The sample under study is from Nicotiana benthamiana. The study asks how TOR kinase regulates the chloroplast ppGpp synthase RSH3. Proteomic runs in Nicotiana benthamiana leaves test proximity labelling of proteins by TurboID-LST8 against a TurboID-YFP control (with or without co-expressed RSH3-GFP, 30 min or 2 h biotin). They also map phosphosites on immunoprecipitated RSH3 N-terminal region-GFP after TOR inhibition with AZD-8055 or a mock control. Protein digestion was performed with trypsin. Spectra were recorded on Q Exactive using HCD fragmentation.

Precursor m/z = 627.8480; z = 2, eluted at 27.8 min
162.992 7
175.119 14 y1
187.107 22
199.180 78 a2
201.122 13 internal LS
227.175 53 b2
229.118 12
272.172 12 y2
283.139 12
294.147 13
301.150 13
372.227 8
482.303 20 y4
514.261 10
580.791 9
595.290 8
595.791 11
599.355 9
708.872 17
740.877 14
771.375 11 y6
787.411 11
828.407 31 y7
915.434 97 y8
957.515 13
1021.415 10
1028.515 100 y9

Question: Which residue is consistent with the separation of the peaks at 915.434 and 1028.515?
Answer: The difference is 113.081, which corresponds to leucine or isoleucine (L/I), residue mass 113.084.

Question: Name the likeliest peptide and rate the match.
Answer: LILSGC[Carbamidomethyl]EPLPR
Reliability: 99%

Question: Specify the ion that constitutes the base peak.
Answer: m/z 1028.515 is assigned as y9, that is, the last 9 residues (LSGCEPLPR), charge 1+.

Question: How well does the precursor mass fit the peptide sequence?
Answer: Expected m/z 627.8474; deviation +1.0 ppm.

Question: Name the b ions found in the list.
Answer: b2.